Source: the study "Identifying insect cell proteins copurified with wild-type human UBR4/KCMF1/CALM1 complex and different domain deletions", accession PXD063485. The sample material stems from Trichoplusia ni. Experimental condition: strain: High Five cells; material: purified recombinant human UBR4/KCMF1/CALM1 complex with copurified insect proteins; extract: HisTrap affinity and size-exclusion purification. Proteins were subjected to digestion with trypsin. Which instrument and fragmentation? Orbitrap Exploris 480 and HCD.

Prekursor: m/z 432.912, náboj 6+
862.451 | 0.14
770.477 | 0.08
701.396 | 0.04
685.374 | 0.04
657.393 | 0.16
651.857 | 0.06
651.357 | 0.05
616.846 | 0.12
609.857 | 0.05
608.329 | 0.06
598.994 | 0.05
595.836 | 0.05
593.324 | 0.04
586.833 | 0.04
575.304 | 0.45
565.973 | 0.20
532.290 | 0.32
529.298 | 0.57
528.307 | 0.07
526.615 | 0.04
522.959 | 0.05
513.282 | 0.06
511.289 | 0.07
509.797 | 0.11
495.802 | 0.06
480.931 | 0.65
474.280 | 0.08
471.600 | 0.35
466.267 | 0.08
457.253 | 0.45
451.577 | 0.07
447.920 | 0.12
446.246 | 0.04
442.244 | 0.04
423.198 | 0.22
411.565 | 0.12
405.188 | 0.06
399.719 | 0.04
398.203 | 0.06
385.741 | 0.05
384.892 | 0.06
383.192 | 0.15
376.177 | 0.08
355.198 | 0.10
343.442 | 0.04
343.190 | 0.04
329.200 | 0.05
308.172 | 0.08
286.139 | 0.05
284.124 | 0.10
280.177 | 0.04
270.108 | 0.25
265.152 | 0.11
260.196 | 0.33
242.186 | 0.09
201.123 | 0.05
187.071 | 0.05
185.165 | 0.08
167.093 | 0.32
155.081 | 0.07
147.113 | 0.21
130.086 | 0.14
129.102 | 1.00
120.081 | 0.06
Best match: [Carbamidomethyl]-HLDGRDLLVRHAPGEVIKPGDLK
Confidence: about even
Not ruled out: H[Carbamidomethyl]LDGRDLLVRHAPGEVIKPGDLK, less likely
Too few site-determining ions to place the modification firmly.
Precursor neutral mass: 2591.428 Da
Fragment matches under the best match:
ion	m/z
y1-H2O	129.102
b12+++	480.931
y5	529.298
b15+++	575.304
b11+++	457.253
y2	260.196
a1	167.093
b14+++	532.290
PGD internal	270.108
b3	423.198
y1	147.113
y6	657.393
PGEV internal	383.192
b15++	862.451
y1-NH3	130.086
b10++	616.846
b10+++	411.565
y5++	265.152
PGE internal	284.124
y2-H2O	242.186
b2	308.172
y7	770.477
b6++	376.177
y10++	528.307
y5-H2O	511.289
PG internal	155.081
y11+++	384.892
b13+++	513.282
b3-H2O	405.188
b16+++	608.329
KPGD internal	398.203
LDG internal	286.139
y6++	329.200
GE internal	187.071
y7++	385.741
a2	280.177
b11++	685.374